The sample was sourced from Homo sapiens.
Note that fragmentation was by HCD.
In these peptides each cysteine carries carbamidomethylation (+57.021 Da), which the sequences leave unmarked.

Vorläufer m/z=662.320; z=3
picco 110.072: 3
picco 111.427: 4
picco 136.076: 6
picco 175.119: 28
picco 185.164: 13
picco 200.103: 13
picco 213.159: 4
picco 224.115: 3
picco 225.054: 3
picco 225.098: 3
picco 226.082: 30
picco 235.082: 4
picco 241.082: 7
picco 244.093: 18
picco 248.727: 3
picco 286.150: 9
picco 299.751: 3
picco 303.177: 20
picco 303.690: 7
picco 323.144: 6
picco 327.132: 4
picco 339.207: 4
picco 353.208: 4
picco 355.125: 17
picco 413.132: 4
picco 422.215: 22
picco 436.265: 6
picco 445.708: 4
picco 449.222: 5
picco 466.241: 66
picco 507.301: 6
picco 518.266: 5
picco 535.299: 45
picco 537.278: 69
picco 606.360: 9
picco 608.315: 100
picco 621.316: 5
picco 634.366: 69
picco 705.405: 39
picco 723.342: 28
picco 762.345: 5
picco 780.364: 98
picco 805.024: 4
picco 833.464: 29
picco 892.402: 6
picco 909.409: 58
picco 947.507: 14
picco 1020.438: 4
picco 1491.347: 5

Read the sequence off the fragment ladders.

The neutral mass of the precursor (m/z 662.320, 3+) is 1983.938 Da.

y series (read from the C-terminus; start 19.018, water plus a proton):
y1 175.119: +156.101 = R
y2 303.177: +128.058 = Q
y3 466.241: +163.064 = Y
y4 537.278: +71.037 = A
y5 608.315: +71.037 = A
y6 723.342: +115.027 = D
y7 780.364: +57.022 = G
y8 909.409: +129.045 = E
Beyond the last y ion, up to the whole peptide (MH+): 1075.54 = a gap (residues unknown)

Take a proton (1.007) as the start and read the b series from the N-terminus:
b2 213.159: +212.152 = tentatively L/I + V, order unknown
b ion 535.299: +322.140 = a gap (residues unknown)
b ion 634.366: +99.067 = V
b ion 705.405: +71.039 = A
b ion 833.464: +128.059 = Q
b ion 947.507: +114.043 = N

b 947.507 plus y 909.409 differs from the neutral mass plus two protons by 129.04 = E

Sequence with mass gaps: [212.152 Da][322.140 Da]VAQNEEGDAAYQR.

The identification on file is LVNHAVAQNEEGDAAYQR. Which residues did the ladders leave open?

212.152 Da is LV, whose residues add up to 212.152.
322.140 Da is NHA, whose residues add up to 322.139.
Whole peptide: calculated 1983.940 Da, measured 1983.938.

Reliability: almost certain, 99%
Ion assignments: H immonium at 110.072; Y immonium at 136.076; y1 at 175.119; a2 at 185.164; internal-AQ at 200.103; b2 at 213.159; internal-NE-H2O at 226.082; internal-NE at 244.093; y2-NH3 at 286.150; y2 at 303.177; internal-NHA at 323.144; b7^2 at 353.208; internal-VNHA at 422.215; y3 at 466.241; a5 at 507.301; b5 at 535.299; y4 at 537.278; y5 at 608.315; b6 at 634.366; b7 at 705.405; y6 at 723.342; y7 at 780.364; b8 at 833.464; y8 at 909.409; b9 at 947.507; y9-H2O at 1020.438